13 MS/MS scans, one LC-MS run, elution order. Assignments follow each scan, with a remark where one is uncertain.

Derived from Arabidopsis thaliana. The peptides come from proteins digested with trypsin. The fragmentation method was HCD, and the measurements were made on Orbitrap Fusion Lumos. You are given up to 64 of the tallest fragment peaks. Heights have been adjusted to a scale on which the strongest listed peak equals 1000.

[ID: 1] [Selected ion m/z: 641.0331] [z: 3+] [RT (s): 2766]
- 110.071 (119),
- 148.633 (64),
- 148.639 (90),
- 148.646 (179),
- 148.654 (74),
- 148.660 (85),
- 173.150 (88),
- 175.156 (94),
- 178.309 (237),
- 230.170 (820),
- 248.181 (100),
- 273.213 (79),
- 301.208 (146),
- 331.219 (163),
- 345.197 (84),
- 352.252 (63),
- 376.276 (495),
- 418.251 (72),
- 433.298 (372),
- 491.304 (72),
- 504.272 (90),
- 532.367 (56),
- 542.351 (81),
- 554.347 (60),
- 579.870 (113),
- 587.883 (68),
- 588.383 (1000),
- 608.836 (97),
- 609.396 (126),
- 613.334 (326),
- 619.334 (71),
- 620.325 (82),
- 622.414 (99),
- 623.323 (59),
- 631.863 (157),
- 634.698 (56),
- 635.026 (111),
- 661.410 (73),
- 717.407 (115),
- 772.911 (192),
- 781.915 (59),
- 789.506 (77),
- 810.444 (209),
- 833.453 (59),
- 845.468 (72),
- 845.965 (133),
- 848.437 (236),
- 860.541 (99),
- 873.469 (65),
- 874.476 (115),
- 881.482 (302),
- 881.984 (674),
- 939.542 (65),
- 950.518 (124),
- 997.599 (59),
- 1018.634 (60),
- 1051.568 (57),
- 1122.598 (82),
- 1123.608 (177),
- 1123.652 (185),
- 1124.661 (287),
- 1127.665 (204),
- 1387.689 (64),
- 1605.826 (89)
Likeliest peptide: (+229.16)-AWGGK(+229.16)EENVDK(+229.16) with an M+1 precursor
Est. probability: 99%
Peak assignments:
- 230.170: intact tag
- 376.276: y1
- 810.444: y10++
- 772.911: b10++
- 301.208: b1
- 717.407: y9++
- 635.026: parent-NH3+++
- 608.836: b7++
- 273.213: a1
- 491.304: y2
- 833.453: y5
- 634.698: parent-H2O+++

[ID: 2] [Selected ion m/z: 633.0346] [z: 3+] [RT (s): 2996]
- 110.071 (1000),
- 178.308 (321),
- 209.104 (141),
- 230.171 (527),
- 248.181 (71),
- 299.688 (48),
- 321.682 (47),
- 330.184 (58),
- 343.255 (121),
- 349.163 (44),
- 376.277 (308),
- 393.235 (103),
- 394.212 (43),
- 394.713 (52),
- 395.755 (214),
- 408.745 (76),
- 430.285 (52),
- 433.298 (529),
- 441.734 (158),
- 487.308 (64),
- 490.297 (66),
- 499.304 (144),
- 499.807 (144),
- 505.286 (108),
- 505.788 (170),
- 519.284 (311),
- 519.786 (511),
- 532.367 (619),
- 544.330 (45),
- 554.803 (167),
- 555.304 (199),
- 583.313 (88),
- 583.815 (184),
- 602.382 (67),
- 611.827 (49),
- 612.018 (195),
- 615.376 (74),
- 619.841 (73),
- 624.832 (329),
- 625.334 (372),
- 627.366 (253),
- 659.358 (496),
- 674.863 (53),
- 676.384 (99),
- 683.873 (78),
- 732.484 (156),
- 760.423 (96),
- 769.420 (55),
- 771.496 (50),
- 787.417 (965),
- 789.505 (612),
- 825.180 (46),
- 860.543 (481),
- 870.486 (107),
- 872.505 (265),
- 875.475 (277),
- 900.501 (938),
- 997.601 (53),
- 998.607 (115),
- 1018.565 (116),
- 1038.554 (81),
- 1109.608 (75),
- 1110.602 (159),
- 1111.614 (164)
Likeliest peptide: (+229.16)-LSGGDQIHAGTVVGK(+229.16)
Est. probability: 75%
Peak assignments:
- 110.071: immonium H
- 787.417: b6
- 900.501: b7
- 532.367: y3
- 789.505: y6
- 433.298: y2
- 230.171: intact tag
- 659.358: b5
- 860.543: y7
- 625.334: b11-H2O++ 13C
- 624.832: b11-H2O++
- 519.284: b8++
- 376.277: y1
- 872.505: a7
- 627.366: parent-NH3+++
- 555.304: b9++ 13C
- 554.803: b9++
- 732.484: y5
- 499.807: y8++ 13C
- 499.304: y8++
- 209.104: internal-HA
- 343.255: b1
- 583.313: b10++
- 490.297: y8-H2O++
- 487.308: b3
- 769.420: y14-NH3++
- 674.863: b12-NH3++
- 997.601: y8
- 430.285: b2
- 771.496: y6-H2O
- 544.330: b4

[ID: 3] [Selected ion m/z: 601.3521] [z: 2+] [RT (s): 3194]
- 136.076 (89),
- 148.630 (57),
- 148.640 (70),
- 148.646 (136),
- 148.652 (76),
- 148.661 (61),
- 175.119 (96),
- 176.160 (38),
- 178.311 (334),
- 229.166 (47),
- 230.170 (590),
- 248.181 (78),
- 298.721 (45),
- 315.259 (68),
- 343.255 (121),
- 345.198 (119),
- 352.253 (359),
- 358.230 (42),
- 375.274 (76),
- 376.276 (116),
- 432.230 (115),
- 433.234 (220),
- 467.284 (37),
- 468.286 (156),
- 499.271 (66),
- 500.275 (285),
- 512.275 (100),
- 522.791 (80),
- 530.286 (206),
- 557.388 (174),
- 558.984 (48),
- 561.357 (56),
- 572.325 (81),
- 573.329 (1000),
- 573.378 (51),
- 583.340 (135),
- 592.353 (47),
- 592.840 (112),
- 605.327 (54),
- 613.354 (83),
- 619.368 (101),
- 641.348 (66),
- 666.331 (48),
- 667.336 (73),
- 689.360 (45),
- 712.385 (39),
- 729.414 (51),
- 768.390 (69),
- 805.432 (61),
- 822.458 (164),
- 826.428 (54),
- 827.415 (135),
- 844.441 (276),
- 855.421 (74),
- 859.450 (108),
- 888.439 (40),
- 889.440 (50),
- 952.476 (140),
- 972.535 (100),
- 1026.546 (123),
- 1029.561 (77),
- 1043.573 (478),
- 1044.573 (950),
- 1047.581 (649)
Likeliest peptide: (+229.16)-LFADGAK(+229.16) plus a sodium ion in place of a proton (+21.982 Da), site not determined
Est. probability: 40%
Peak assignments:
- 230.170: intact tag
- 343.255: b1
- 376.276: y1
- 592.840: parent-NH3++
- 859.450: y6
- 315.259: a1
- 641.348: y4
- 561.357: b3
- 826.428: b6
- 592.353: parent-H2O++
- 712.385: y5

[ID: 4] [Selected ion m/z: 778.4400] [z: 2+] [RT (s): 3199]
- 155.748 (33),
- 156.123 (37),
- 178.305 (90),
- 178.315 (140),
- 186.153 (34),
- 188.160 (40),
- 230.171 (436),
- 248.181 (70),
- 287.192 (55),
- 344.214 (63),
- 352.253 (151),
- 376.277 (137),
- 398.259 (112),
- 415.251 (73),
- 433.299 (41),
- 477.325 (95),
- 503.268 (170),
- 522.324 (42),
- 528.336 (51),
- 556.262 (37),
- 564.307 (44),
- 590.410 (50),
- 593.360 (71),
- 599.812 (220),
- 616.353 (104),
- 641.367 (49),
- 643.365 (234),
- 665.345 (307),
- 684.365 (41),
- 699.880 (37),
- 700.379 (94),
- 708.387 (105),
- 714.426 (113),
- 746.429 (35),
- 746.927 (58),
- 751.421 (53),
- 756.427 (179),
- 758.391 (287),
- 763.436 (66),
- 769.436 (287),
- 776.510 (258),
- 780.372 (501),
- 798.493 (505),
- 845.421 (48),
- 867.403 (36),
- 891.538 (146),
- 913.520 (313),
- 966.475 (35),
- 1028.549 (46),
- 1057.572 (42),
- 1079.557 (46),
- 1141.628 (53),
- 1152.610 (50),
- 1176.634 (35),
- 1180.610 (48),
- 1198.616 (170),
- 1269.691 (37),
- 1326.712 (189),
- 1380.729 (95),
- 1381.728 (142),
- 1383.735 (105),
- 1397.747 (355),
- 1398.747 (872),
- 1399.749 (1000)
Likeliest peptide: (+229.16)-GGAIDDSVITK(+229.16), carrying a sodium ion in place of a proton (+21.982 Da) at an undetermined site
Est. probability: 90%
Peak assignments:
- 780.372: b6
- 230.171: intact tag
- 913.520: y6
- 769.436: parent-H2O++
- 776.510: y5
- 643.365: b5
- 376.277: y1
- 477.325: y2
- 415.251: b3
- 344.214: b2
- 287.192: b1
- 1141.628: y8
- 528.336: b4
- 590.410: y3
- 1152.610: a10
- 1180.610: b10
- 1079.557: b9
- 1028.549: y7
- 1269.691: y10
- 867.403: b7
- 966.475: b8

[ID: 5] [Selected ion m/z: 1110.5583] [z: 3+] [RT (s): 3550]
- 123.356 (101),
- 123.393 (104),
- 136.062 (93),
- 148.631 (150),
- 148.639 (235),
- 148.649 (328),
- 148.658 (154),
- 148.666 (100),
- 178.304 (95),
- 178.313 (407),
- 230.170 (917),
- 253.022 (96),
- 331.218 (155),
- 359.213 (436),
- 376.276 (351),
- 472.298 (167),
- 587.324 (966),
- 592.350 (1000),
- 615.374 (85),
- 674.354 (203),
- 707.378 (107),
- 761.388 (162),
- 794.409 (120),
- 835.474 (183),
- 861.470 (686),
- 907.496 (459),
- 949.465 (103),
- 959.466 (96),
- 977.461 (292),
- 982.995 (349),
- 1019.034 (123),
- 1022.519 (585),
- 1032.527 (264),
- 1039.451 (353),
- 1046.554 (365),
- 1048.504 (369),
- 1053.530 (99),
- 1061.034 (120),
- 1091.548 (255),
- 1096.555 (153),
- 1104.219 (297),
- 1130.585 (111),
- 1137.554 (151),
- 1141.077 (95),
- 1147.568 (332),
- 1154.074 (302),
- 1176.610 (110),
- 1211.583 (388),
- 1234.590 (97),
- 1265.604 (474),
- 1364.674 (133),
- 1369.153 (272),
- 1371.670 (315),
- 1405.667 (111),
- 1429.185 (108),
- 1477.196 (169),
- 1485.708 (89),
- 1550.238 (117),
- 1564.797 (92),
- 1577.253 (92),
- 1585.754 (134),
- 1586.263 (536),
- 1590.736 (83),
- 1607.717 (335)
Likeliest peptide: (+229.16)-ELDSSSEAVSGNSDK(+229.16)VGADDLSDSEK(+229.16) with an M+1 precursor
Est. probability: 99%
Peak assignments:
- 592.350: y3
- 587.324: b3
- 230.170: intact tag
- 861.470: y12++
- 1022.519: y7
- 1265.604: y10
- 907.496: y6
- 359.213: b1
- 1211.583: b20++
- 1048.504: b8
- 376.276: y1
- 982.995: b15++
- 1607.717: b14
- 1147.568: b9
- 1371.670: y23++
- 1154.074: b19++
- 1104.219: parent-H2O+++
- 977.461: b7
- 1369.153: b23++
- 1032.527: b16++
- 1091.548: y17++
- 674.354: b4
- 1477.196: b25++
- 472.298: b2
- 761.388: b5
- 331.218: a1
- 1096.555: b18++
- 1137.554: y8
- 1364.674: y11
- 794.409: y5
- 1061.034: b17++
- 1405.667: b12
- 1176.610: y19++
- 1429.185: y24++
- 707.378: y4
- 949.465: a7
- 1234.590: b10
- 1141.077: y18++
- 1485.708: y25++

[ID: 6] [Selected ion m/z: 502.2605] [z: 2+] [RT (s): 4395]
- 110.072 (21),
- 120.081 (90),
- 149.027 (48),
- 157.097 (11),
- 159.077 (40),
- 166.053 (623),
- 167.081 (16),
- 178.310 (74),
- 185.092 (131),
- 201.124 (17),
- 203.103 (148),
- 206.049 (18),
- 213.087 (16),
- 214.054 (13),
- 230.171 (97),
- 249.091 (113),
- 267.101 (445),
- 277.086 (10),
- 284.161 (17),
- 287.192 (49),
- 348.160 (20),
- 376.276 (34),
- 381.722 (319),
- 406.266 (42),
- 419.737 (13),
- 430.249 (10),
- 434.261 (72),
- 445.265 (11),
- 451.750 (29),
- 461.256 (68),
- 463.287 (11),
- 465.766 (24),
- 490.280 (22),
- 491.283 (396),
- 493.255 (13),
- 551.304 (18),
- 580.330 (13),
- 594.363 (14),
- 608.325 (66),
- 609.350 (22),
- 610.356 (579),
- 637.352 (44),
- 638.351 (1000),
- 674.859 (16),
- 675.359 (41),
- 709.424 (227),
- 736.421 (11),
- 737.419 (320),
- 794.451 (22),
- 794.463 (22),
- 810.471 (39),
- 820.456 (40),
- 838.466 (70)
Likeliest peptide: (+229.16)-GFGFVTM(+15.99)
Est. probability: 99%
Error: +1.7 ppm
Peak assignments:
- 638.351: b4
- 166.053: y1
- 610.356: a4
- 267.101: y2
- 491.283: b3
- 737.419: b5
- 709.424: a5
- 203.103: y2-CH4SO
- 249.091: y2-H2O
- 230.171: intact tag
- 120.081: immonium F
- 434.261: b2
- 838.466: b6
- 287.192: b1
- 406.266: a2
- 820.456: b6-H2O
- 810.471: a6
- 348.160: y3-H2O
- 201.124: internal-VT
- 493.255: parent-H2O++
- 463.287: a3

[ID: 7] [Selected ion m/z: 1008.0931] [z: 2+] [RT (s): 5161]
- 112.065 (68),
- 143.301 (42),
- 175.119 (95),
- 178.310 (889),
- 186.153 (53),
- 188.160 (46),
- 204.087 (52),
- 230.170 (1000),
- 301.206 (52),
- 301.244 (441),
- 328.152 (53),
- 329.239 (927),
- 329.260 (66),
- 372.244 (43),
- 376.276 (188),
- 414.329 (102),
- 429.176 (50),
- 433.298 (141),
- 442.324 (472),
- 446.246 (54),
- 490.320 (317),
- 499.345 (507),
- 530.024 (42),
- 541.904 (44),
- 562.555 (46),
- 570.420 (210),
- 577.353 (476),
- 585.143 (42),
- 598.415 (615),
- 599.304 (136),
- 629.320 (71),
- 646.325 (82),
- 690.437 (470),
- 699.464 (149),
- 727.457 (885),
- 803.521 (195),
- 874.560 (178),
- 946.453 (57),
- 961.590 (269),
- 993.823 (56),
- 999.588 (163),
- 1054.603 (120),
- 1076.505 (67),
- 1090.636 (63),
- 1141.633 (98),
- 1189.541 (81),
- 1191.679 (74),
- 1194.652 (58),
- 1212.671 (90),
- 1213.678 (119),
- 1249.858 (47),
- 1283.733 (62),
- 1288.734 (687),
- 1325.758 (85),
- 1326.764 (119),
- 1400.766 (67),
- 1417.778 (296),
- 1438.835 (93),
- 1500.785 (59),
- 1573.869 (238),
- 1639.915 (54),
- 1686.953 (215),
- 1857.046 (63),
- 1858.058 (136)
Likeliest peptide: (+229.16)-VIGVEPTESAILSGGK(+229.16)
Est. probability: 99%
Error: +0.0 ppm
Peak assignments:
- 230.170: intact tag
- 329.239: b1
- 727.457: b5
- 1288.734: y11
- 598.415: b4
- 499.345: b3
- 577.353: y4
- 442.324: b2
- 690.437: y5
- 301.244: a1
- 490.320: y3
- 1417.778: y12
- 961.590: y8
- 1573.869: y14
- 1686.953: y15
- 570.420: a4
- 803.521: y6
- 376.276: y1
- 874.560: y7
- 999.588: parent-NH3++
- 699.464: a5
- 433.298: y2
- 599.304: internal-PTESAI
- 1054.603: b8
- 1326.764: b11 13C
- 1213.678: b10 13C
- 414.329: a2
- 1141.633: b9
- 1438.835: b12
- 1212.671: b10
- 1325.758: b11
- 1191.679: y10
- 1090.636: y9
- 1194.652: b10-H2O
- 1639.915: b15
- 328.152: internal-EPT

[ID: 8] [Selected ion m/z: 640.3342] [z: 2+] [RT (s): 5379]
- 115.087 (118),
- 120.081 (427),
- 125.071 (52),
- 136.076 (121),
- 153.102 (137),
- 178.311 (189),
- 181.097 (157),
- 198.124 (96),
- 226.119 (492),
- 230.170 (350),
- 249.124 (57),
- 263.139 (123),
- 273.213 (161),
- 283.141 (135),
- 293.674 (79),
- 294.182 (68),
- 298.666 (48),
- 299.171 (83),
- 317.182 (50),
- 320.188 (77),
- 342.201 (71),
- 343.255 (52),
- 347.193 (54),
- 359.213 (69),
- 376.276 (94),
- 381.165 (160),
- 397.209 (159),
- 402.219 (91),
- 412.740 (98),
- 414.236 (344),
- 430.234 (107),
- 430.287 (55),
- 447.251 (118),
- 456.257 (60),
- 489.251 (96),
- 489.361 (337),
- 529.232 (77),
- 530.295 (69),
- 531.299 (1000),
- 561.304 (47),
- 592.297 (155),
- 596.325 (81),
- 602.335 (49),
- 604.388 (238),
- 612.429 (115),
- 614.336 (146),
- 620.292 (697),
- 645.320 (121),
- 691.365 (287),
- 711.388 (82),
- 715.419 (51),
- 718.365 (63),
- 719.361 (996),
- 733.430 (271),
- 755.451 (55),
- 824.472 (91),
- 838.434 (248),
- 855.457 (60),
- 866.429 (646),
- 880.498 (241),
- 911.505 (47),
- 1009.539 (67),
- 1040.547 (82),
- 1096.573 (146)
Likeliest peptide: (+229.16)-GDSMVFPQGL
Est. probability: 99%
Error: +4.5 ppm
Peak assignments:
- 719.361: b5
- 620.292: b4
- 866.429: b6
- 120.081: immonium F
- 230.170: intact tag
- 414.236: y4
- 691.365: a5
- 838.434: a6
- 397.209: y4-NH3
- 592.297: a4
- 283.141: internal-PQG
- 489.251: b3
- 402.219: b2
- 299.171: y3-H2O
- 317.182: y3
- 561.304: y5

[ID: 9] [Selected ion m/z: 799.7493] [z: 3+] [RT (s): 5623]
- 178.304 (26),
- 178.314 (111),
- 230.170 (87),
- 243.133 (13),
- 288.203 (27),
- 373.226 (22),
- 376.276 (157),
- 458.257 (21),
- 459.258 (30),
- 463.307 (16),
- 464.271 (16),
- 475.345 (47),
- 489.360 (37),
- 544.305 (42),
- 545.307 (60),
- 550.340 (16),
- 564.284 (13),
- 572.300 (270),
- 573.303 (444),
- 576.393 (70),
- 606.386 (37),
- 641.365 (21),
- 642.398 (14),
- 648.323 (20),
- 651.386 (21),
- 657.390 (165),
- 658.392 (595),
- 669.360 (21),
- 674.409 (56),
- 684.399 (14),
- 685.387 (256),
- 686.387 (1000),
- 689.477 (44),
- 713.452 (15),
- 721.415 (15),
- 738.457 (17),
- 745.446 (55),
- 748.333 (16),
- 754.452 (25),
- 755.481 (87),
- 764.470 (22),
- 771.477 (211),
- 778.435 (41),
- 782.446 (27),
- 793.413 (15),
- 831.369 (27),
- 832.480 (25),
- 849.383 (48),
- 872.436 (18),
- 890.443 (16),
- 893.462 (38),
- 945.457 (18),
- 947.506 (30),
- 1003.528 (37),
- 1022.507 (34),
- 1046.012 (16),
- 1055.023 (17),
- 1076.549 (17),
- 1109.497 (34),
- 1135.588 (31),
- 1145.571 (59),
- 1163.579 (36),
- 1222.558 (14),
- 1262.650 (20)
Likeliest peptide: (+229.16)-FSPLASDESVLEDGDMVK(+229.16)
Est. probability: 90%
Error: +3.1 ppm
Peak assignments:
- 376.276: y1
- 230.170: intact tag
- 1145.571: b9-H2O
- 674.409: b4
- 745.446: b5
- 475.345: y2
- 778.435: y5
- 893.462: y6
- 606.386: y3
- 1163.579: b9
- 1022.507: y7
- 1135.588: y8
- 947.506: b7
- 832.480: b6
- 1262.650: b10
- 1076.549: b8
- 464.271: b2
- 721.415: y4

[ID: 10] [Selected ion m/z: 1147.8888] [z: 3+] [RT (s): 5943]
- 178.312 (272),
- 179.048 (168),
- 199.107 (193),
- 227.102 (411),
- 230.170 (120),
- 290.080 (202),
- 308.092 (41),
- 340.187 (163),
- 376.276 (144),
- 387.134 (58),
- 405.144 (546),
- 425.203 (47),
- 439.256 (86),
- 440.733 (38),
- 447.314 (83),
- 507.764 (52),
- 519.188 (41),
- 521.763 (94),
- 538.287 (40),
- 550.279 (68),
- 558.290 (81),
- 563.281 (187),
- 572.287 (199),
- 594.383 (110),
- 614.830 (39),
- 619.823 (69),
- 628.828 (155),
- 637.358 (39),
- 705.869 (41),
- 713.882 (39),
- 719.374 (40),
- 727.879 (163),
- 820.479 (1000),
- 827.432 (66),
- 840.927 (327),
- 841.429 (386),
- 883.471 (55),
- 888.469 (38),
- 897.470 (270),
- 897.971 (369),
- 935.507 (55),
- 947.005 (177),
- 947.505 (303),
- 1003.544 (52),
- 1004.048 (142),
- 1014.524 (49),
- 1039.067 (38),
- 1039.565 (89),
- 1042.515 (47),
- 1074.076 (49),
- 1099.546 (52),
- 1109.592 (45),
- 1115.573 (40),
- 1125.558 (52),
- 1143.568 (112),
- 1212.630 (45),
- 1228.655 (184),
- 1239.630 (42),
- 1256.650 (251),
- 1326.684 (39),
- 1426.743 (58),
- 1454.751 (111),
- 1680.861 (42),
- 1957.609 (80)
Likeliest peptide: (+229.16)-RENYSYTLPTPELVLASASVDDAEANPEC(+57.02) with an M+1 precursor
Est. probability: 90%
Peak assignments:
- 405.144: y3
- 227.102: internal-PE
- 841.429: b12++ 13C
- 897.971: b13++ 13C
- 840.927: b12++
- 947.505: b14++ 13C
- 897.470: b13++
- 1256.650: b8
- 290.080: y2-H2O
- 572.287: b7++
- 199.107: internal-PT
- 563.281: b7-H2O++
- 1228.655: a8
- 947.005: b14++
- 179.048: y1
- 727.879: b10++
- 340.187: internal-PEL
- 628.828: b8++
- 1004.048: b15++ 13C
- 230.170: intact tag
- 1143.568: b7
- 1454.751: b10
- 521.763: b6++
- 1039.565: b16++ 13C
- 439.256: internal-PELV
- 619.823: b8-H2O++
- 387.134: y3-H2O
- 1003.544: b15++
- 1125.558: b7-H2O
- 1074.076: b17-NH3++
- 1014.524: a6
- 425.203: internal-PTPE
- 1042.515: b6
- 1109.592: b18-NH3++
- 1239.630: b8-NH3
- 1680.861: b12
- 519.188: y4
- 308.092: y2
- 1115.573: a7
- 538.287: internal-PTPEL
- 637.358: internal-PTPELV
- 1039.067: b16++
- 888.469: b13-H2O++

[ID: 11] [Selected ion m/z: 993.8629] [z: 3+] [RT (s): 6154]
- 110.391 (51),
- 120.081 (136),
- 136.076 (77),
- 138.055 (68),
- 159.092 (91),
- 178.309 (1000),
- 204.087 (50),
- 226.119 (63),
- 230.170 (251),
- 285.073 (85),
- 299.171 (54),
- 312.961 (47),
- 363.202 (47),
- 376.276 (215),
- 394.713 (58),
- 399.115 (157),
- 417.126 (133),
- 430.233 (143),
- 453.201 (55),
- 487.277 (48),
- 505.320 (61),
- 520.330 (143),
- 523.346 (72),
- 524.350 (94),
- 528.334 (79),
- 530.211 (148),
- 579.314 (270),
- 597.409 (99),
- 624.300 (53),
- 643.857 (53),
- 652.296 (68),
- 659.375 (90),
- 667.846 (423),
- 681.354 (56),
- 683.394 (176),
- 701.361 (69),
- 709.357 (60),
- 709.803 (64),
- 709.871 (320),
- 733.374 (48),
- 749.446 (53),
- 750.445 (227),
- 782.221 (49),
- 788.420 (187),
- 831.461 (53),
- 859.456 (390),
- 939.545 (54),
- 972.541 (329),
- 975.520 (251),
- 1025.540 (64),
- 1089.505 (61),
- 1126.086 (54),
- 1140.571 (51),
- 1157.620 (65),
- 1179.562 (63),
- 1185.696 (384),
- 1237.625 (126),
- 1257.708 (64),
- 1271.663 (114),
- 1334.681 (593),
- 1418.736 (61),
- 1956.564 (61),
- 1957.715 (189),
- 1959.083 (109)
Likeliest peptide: (+229.16)-LANMEALNANFLIPPDENVYSGK(+229.16) with an M+1 precursor
Est. probability: 99%
Peak assignments:
- 1334.681: y10
- 667.846: y10++
- 859.456: b6
- 972.541: b7
- 230.170: intact tag
- 376.276: y1
- 788.420: b5
- 683.394: y4
- 520.330: y3
- 120.081: immonium F
- 1237.625: y9
- 1271.663: b10
- 659.375: b4
- 528.334: b3
- 136.076: immonium Y
- 652.296: internal-PPDENV
- 1157.620: b9
- 1025.540: y7
- 1418.736: b11
- 299.171: internal-ALN
- 831.461: a6
- 1140.571: y8

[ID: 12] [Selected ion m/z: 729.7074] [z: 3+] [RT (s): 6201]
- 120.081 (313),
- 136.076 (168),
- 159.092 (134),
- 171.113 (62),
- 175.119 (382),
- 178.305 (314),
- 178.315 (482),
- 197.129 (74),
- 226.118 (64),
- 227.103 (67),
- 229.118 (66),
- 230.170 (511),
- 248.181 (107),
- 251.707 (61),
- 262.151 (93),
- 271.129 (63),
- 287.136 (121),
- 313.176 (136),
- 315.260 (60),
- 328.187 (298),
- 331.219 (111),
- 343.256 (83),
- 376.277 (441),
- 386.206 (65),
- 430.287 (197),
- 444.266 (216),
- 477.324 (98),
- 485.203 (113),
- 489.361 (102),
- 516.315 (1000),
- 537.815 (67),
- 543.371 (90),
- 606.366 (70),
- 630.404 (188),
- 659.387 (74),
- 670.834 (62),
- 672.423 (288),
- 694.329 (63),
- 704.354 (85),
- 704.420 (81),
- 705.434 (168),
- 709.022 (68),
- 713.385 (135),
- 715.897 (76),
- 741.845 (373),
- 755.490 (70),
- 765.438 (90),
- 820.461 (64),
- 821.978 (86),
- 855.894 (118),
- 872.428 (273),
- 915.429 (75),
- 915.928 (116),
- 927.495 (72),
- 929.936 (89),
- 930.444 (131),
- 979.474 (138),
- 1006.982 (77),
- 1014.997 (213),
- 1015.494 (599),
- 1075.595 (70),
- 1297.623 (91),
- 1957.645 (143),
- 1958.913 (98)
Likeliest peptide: (+229.16)-VDFIWYYEDVETK(+229.16) with a sodium ion in place of a proton (+21.982 Da); the site is not settled
Est. probability: 90%
Peak assignments:
- 230.170: intact tag
- 376.277: y1
- 120.081: immonium F
- 872.428: y11++
- 444.266: b2
- 136.076: immonium Y
- 705.434: y4
- 159.092: immonium W
- 930.444: y12++ 13C
- 477.324: y2
- 1297.623: y8
- 929.936: y12++
- 704.420: b4
- 606.366: y3
- 820.461: y5

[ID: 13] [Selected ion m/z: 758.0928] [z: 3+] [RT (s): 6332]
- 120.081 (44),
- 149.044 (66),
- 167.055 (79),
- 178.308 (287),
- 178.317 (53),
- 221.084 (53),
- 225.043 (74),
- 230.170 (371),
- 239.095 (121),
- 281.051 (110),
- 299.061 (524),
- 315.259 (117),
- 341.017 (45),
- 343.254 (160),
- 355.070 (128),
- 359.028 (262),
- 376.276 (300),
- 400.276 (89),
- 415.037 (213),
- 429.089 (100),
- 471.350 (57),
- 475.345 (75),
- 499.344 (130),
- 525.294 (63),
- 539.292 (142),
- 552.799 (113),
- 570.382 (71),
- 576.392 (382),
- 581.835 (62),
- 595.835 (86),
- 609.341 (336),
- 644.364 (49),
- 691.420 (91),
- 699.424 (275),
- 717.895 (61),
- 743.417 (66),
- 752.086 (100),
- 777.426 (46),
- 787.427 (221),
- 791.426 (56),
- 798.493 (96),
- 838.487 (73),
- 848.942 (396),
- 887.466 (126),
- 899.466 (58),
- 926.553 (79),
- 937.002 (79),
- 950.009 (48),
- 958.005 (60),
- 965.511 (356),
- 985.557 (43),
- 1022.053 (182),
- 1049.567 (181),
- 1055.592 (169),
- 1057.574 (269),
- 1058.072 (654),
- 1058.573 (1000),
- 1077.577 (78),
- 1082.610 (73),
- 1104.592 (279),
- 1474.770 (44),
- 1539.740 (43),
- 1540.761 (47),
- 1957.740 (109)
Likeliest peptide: unassigned